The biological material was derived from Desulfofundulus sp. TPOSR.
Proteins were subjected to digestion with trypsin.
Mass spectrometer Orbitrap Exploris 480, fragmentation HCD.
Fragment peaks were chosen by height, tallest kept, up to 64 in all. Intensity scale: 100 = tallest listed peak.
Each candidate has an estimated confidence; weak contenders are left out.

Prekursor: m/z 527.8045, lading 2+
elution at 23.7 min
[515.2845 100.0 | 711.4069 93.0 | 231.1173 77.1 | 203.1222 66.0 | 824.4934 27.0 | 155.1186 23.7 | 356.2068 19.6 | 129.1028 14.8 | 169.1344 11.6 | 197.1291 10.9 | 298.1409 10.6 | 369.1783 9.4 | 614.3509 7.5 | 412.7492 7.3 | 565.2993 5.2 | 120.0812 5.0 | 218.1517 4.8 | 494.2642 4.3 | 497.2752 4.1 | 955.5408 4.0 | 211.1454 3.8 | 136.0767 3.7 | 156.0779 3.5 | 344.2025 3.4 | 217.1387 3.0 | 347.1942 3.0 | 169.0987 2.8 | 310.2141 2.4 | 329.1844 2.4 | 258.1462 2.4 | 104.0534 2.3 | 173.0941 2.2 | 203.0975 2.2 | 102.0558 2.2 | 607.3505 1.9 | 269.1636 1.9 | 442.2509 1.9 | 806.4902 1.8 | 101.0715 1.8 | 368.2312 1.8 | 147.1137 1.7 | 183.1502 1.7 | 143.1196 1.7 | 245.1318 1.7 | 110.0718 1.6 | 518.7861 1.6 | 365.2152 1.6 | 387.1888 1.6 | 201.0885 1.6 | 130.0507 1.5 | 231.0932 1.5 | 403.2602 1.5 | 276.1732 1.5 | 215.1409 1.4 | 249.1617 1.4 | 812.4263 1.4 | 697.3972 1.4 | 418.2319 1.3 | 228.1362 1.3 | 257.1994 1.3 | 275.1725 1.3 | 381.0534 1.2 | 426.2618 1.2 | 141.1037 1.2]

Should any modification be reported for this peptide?
None to report.

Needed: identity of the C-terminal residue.
Lysine (K).

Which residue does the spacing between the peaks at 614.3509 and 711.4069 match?
The gap comes to 97.0560. The residue that fits is proline (P), residue mass 97.0528.

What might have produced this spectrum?
VMLPVPAEAK, probability 99%

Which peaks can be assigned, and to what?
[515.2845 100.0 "y5" | 711.4069 93.0 "y7" | 231.1173 77.1 "b2" | 203.1222 66.0 "a2" | 824.4934 27.0 "y8" | 155.1186 23.7 "n/a" | 356.2068 19.6 "y7++" | 129.1028 14.8 "y1-H2O" | 169.1344 11.6 "PV-CO internal" | 197.1291 10.9 "PV internal" | 298.1409 10.6 "PAE internal" | 369.1783 9.4 "PAEA internal" | 614.3509 7.5 "y6" | 412.7492 7.3 "y8++" | 565.2993 5.2 "PVPAEA internal" | 120.0812 5.0 "n/a" | 218.1517 4.8 "y2" | 494.2642 4.3 "PVPAE internal" | 497.2752 4.1 "y5-H2O" | 955.5408 4.0 "y9" | 211.1454 3.8 "LP internal" | 136.0767 3.7 "n/a" | 156.0779 3.5 "n/a" | 344.2025 3.4 "b3" | 217.1387 3.0 "ML-CO internal" | 347.1942 3.0 "y3" | 169.0987 2.8 "PA internal" | 310.2141 2.4 "LPV internal" | 329.1844 2.4 "y3-H2O" | 258.1462 2.4 "y5++" | 104.0534 2.3 "M immonium" | 173.0941 2.2 "AE-CO internal" | 203.0975 2.2 "n/a" | 102.0558 2.2 "E immonium" | 607.3505 1.9 "n/a" | 269.1636 1.9 "n/a" | 442.2509 1.9 "n/a" | 806.4902 1.8 "n/a" | 101.0715 1.8 "n/a" | 368.2312 1.8 "n/a" | 147.1137 1.7 "y1" | 183.1502 1.7 "LP-CO internal" | 143.1196 1.7 "n/a" | 245.1318 1.7 "ML internal" | 110.0718 1.6 "n/a" | 518.7861 1.6 "n/a" | 365.2152 1.6 "n/a" | 387.1888 1.6 "n/a" | 201.0885 1.6 "AE internal" | 130.0507 1.5 "n/a" | 231.0932 1.5 "n/a" | 403.2602 1.5 "n/a" | 276.1732 1.5 "n/a" | 215.1409 1.4 "n/a" | 249.1617 1.4 "n/a" | 812.4263 1.4 "n/a" | 697.3972 1.4 "n/a" | 418.2319 1.3 "y4" | 228.1362 1.3 "n/a" | 257.1994 1.3 "n/a" | 275.1725 1.3 "n/a" | 381.0534 1.2 "n/a" | 426.2618 1.2 "n/a" | 141.1037 1.2 "PA-CO internal"]

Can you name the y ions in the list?
y1, y2, y3, y4, y5, y6, y7, y8 and y9.